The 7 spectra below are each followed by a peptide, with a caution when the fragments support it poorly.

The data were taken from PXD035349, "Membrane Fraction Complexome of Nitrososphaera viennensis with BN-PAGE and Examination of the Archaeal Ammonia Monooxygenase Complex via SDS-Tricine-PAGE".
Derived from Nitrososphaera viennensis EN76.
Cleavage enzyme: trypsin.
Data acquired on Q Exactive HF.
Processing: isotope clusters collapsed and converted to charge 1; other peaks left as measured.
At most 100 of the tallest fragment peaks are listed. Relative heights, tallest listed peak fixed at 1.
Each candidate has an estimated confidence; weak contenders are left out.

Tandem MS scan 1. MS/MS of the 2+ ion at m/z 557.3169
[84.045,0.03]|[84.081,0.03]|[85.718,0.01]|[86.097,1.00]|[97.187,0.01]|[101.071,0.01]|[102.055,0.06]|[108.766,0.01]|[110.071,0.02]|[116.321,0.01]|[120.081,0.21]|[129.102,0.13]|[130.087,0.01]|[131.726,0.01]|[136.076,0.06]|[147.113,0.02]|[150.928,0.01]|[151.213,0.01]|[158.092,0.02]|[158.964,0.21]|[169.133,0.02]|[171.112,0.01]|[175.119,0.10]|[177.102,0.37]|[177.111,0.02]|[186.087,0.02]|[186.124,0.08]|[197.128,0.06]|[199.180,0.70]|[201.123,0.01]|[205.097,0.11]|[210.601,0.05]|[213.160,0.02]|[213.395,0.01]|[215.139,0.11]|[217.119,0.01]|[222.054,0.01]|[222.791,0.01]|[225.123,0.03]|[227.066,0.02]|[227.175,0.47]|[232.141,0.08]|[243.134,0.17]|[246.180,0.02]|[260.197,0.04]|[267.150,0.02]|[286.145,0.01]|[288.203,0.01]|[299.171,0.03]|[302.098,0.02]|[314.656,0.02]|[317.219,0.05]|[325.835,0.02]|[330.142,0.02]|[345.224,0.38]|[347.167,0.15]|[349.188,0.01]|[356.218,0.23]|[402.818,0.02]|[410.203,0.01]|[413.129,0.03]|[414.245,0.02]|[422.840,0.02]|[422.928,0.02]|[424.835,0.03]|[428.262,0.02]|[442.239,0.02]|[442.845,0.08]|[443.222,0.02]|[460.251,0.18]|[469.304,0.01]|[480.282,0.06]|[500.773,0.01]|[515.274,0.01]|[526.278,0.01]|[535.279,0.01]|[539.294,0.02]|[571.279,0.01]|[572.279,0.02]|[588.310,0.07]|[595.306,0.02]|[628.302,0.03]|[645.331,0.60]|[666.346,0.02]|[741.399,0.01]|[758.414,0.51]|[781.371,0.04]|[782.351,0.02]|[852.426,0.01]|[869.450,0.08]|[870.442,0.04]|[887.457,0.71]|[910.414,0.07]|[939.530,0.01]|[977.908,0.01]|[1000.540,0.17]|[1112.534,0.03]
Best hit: ILEIGQN[Deamidated]GIR - very strong
Chemical formula: C48H84N14O16
Share of listed intensity explained: 69%
Bonds covered: 9 of 9
Organism: Nitrososphaera viennensis
Precursor neutral mass: 1112.619 Da
Explained peaks: 84.045 = E-H2O immonium; 86.097 = L/I immonium; 101.071 = Q immonium; 102.055 = E immonium; 158.092 = y1-NH3; 171.112 = int(IG); 175.119 = y1; 186.087 = int(GQ); 199.180 = a2; 215.139 = int(LE-CO); 225.123 = int(LE-H2O); 227.175 = b2; 243.134 = int(LE); 286.145 = y5-NH3(2+); 288.203 = y2; 299.171 = int(IGQ); 314.656 = y6-NH3(2+); 345.224 = y3; 356.218 = b3; 442.239 = y4-H2O; 443.222 = y4-NH3; 460.251 = y4; 469.304 = b4; 500.773 = y9(2+); 571.279 = y5-NH3; 588.310 = y5; 628.302 = y6-NH3; 645.331 = y6; 758.414 = y7; 869.450 = y8-H2O; 887.457 = y8; 1000.540 = y9

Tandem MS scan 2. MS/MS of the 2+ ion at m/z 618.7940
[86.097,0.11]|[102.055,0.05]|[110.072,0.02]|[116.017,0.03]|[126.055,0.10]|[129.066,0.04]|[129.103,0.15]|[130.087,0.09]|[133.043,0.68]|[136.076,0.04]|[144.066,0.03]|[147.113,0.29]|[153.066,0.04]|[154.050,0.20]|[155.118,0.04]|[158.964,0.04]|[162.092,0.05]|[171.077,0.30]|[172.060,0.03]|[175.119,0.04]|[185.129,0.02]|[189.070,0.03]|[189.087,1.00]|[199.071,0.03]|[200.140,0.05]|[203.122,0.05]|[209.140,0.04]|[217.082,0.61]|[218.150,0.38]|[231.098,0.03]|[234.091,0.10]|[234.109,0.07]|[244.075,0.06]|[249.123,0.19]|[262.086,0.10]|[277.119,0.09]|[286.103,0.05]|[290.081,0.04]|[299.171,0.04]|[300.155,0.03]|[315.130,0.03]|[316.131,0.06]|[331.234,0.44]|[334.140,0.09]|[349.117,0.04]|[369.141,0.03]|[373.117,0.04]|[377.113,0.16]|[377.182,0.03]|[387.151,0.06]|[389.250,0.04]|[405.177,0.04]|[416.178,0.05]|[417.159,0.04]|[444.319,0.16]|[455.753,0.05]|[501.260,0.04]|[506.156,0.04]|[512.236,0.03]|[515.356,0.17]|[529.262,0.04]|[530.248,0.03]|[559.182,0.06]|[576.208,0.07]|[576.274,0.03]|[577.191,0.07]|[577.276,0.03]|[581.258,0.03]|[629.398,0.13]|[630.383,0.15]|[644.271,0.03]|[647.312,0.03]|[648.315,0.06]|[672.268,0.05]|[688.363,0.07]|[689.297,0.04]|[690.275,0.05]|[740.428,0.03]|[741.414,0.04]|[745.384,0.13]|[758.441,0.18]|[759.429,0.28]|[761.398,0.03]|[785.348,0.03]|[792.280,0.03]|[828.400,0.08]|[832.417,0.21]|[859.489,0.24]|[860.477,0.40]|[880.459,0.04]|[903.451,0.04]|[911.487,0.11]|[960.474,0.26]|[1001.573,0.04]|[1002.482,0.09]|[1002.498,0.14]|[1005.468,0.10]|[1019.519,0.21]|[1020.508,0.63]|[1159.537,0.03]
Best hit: [Delta:H(2)C(2)]-YSGASGPSDTLR - weak
Precursor neutral mass: 1235.573 Da
Explained peaks: 86.097 = L/I immonium; 136.076 = Y immonium; 162.092 = a1; 175.119 = y1; 249.123 = a2; 277.119 = b2; 316.131 = b3-H2O; 334.140 = b3; 377.182 = a4; 389.250 = y3; 405.177 = b4; 688.363 = y6; 745.384 = y7; 832.417 = y8; 903.451 = y9; 960.474 = y10

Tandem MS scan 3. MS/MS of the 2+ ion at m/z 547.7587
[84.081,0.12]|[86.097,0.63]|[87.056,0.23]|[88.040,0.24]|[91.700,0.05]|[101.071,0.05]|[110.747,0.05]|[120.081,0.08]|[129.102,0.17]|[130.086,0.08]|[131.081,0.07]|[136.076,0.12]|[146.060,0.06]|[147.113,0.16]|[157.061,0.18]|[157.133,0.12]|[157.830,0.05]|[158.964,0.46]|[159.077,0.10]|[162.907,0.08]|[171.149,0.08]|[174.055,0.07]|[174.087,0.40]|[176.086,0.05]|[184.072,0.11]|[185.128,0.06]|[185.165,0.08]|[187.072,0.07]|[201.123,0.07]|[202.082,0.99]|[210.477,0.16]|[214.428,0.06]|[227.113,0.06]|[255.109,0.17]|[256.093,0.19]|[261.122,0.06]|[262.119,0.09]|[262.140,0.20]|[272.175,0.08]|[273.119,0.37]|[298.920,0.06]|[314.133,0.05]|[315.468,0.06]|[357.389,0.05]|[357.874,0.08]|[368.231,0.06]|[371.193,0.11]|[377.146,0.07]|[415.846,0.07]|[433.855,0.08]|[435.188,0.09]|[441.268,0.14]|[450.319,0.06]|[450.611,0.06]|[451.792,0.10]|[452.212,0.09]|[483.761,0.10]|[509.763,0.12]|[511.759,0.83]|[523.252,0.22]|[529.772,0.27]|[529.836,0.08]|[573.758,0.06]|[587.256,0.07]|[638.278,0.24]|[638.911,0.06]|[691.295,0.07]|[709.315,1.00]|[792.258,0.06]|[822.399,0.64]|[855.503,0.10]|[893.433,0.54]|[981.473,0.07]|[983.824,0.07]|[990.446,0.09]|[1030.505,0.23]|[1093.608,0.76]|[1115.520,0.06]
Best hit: NSALADAW[Trp->Kynurenin]DK - strong
Chemical formula: C46H71N13O18
Share of listed intensity explained: 56%
Bonds covered: 8 of 9
Organism: Nitrososphaera viennensis
Precursor neutral mass: 1093.503 Da
Explained peaks: 84.081 = K-NH3 immonium; 86.097 = L/I immonium; 87.056 = a1; 88.040 = D immonium; 129.102 = y1-H2O; 130.086 = y1-NH3; 131.081 = int(SA-CO); 147.113 = y1; 157.133 = int(AL-CO); 159.077 = int(SA); 174.087 = a2; 184.072 = b2-H2O; 185.128 = int(AL); 187.072 = int(AD); 202.082 = b2; 255.109 = b3-H2O; 256.093 = b3-NH3; 262.119 = int(AW[Trp->Kynurenin]); 262.140 = y2; 273.119 = b3; 371.193 = int(ALAD); 377.146 = int(DAW[Trp->Kynurenin]); 435.188 = y3-NH3; 452.212 = y3; 523.252 = y4; 638.278 = y5; 709.315 = y6; 822.399 = y7; 893.433 = y8

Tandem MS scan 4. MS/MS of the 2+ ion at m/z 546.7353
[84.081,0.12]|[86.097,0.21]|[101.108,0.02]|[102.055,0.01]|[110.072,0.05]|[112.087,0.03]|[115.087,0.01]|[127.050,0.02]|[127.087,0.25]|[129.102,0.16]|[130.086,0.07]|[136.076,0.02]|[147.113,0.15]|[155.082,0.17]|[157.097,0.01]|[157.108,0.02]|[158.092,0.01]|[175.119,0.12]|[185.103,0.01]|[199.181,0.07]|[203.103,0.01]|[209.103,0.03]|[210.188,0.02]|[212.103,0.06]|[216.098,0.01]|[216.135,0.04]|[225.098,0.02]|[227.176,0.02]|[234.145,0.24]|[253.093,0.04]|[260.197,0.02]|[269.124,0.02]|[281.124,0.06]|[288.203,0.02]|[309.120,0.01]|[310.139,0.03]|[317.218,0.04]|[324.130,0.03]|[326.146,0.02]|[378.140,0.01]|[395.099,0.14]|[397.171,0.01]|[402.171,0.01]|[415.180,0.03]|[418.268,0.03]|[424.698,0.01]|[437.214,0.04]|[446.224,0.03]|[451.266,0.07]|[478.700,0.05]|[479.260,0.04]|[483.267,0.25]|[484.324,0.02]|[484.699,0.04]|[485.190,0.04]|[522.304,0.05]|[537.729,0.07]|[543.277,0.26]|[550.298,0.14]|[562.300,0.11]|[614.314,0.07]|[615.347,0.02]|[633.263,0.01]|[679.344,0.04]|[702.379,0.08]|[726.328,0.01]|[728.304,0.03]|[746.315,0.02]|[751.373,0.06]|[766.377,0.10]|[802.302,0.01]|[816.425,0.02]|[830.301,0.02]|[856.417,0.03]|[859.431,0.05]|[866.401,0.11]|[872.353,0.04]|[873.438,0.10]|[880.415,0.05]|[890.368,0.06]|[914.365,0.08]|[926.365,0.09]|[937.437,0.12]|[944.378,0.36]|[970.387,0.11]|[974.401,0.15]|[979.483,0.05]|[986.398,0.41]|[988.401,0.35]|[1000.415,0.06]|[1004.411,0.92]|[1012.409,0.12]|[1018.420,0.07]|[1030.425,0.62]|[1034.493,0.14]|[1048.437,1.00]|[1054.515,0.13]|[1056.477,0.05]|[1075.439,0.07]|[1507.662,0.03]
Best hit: TTSGQEYIR, carrying a calcium ion in place of two protons (+37.947 Da) at an undetermined site - weak
Precursor neutral mass: 1091.456 Da
Explained peaks: 86.097 = L/I immonium; 112.087 = R-NH3 immonium; 136.076 = Y immonium; 157.108 = y1-H2O; 158.092 = y1-NH3; 175.119 = y1; 203.103 = b2; 288.203 = y2; 402.171 = y6(2+); 451.266 = y3; 537.729 = prec-H2O(2+); 728.304 = y5-H2O; 746.315 = y5; 872.353 = y7-H2O; 890.368 = y7

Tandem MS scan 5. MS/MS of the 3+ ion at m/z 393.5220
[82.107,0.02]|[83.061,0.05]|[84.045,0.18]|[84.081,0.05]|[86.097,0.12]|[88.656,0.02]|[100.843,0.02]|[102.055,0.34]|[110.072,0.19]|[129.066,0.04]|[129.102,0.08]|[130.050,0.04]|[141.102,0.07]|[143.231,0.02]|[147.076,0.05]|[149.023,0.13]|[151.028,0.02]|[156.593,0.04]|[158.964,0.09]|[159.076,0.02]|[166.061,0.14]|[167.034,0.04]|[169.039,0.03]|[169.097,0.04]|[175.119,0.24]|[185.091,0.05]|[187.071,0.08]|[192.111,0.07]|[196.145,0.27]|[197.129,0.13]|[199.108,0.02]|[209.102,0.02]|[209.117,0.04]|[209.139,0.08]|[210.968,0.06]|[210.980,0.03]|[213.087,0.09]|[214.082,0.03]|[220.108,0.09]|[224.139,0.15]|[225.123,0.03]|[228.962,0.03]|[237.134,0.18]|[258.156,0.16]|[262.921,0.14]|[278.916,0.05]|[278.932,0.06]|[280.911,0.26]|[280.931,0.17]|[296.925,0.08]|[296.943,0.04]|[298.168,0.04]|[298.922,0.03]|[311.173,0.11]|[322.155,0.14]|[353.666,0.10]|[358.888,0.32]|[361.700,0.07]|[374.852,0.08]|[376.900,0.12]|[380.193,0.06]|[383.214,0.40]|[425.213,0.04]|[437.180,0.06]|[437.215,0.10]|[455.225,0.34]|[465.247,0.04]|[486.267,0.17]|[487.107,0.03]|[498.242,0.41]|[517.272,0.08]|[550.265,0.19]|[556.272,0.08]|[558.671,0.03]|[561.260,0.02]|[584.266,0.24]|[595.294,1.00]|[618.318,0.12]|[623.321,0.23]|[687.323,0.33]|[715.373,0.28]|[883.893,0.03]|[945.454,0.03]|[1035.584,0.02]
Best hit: QLSS[Dehydrated]GEPDAHR - weak; QLS[Dehydrated]SGEPDAHR - very weak; QLSSGE[Dehydrated]PDAHR - very weak
Organism: Nitrososphaera viennensis
Precursor neutral mass: 1177.544 Da
Explained peaks for the first candidate: 84.045 = E-H2O immonium; 86.097 = L/I immonium; 102.055 = E immonium; 110.072 = H immonium; 156.593 = y2(2+); 175.119 = y1; 192.111 = y3(2+); 214.082 = int(SS[Dehydrated]G); 224.139 = b2-H2O; 225.123 = b2-NH3; 311.173 = b3-H2O; 353.666 = y6-H2O(2+); 380.193 = b4-H2O; 383.214 = y3; 437.215 = b5-H2O; 455.225 = b5; 498.242 = y4; 556.272 = a6; 584.266 = b6; 595.294 = y5

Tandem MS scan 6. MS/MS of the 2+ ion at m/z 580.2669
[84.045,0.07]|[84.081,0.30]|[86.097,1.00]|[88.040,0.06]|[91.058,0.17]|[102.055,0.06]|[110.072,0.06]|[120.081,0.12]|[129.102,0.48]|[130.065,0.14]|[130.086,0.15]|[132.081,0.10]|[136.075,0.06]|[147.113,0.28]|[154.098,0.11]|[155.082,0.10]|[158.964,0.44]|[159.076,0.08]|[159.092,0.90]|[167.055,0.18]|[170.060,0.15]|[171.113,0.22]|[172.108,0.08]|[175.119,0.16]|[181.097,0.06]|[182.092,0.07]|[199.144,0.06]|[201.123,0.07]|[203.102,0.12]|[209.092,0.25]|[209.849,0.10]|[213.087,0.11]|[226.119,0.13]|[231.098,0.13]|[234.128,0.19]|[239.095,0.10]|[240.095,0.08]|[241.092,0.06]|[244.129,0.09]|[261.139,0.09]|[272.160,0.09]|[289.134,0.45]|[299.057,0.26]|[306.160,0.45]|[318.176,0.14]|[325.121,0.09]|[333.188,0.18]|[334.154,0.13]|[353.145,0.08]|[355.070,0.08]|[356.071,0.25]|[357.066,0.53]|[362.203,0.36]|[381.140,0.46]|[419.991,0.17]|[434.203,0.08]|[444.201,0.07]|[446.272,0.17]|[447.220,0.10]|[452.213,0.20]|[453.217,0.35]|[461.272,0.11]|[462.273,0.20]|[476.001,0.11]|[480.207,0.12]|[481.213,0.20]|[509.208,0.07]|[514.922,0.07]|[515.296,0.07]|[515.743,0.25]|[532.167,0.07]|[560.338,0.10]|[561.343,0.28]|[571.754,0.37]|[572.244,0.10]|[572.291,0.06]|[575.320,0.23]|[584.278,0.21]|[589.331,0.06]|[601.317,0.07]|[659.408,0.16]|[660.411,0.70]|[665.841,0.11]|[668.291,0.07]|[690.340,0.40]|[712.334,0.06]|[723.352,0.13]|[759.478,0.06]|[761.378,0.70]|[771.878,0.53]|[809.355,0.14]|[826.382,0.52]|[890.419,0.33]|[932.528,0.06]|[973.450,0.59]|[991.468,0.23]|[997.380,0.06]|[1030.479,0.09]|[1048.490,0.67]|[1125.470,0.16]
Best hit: WFNQHEGNK - very strong
Chemical formula: C52H70N16O15
Share of listed intensity explained: 26%
Bonds covered: 7 of 8
Organism: Nitrososphaera viennensis
Precursor neutral mass: 1158.519 Da
Explained peaks: 84.045 = E-H2O immonium; 84.081 = K-NH3 immonium; 102.055 = E immonium; 110.072 = H immonium; 120.081 = F immonium; 129.102 = y1-H2O; 130.086 = y1-NH3; 147.113 = y1; 159.092 = W immonium; 244.129 = y2-NH3; 306.160 = a2; 318.176 = y3; 334.154 = b2; 447.220 = y4; 509.208 = int(NQHE); 571.754 = prec-NH3(2+); 584.278 = y5; 712.334 = y6; 809.355 = y7-NH3; 826.382 = y7; 973.450 = y8

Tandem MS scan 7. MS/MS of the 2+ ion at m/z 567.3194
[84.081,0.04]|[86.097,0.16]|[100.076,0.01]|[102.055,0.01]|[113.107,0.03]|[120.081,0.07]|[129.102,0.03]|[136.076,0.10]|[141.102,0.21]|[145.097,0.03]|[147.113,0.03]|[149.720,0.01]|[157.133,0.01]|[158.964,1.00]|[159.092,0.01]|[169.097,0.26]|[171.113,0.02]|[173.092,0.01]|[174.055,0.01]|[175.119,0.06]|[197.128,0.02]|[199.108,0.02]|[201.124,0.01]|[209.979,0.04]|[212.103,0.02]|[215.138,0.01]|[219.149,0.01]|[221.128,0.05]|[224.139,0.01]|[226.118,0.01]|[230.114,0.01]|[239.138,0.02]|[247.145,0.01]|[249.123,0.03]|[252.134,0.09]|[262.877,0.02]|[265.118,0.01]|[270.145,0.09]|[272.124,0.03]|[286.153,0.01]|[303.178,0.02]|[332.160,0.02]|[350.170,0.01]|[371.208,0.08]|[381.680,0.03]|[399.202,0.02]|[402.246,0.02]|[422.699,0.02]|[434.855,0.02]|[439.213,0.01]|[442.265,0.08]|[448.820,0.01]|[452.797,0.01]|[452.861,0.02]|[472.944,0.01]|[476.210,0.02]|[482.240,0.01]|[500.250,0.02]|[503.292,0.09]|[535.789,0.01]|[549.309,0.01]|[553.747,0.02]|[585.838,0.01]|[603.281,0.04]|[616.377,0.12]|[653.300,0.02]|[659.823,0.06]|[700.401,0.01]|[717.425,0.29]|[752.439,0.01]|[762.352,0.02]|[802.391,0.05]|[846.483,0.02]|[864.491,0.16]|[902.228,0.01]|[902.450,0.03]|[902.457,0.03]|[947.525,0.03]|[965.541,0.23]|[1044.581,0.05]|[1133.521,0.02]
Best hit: [Delta:H(2)C(2)]-AATFTLTVQR - moderate
Precursor neutral mass: 1132.624 Da
Explained peaks: 86.097 = L/I immonium; 120.081 = F immonium; 141.102 = a2; 145.097 = int(AT-CO); 169.097 = b2; 173.092 = int(AT); 175.119 = y1; 197.128 = int(TL-H2O); 201.124 = int(TV); 215.138 = int(TL); 221.128 = int(TF-CO); 249.123 = int(TF); 252.134 = b3-H2O; 270.145 = b3; 286.153 = y2-NH3; 303.178 = y2; 332.160 = int(TFT-H2O); 350.170 = int(TFT); 399.202 = b4-H2O; 402.246 = y3; 442.265 = int(LTVQ); 500.250 = b5-H2O; 503.292 = y4; 616.377 = y5; 700.401 = y6-NH3; 717.425 = y6; 846.483 = y7-H2O; 864.491 = y7; 947.525 = y8-H2O; 965.541 = y8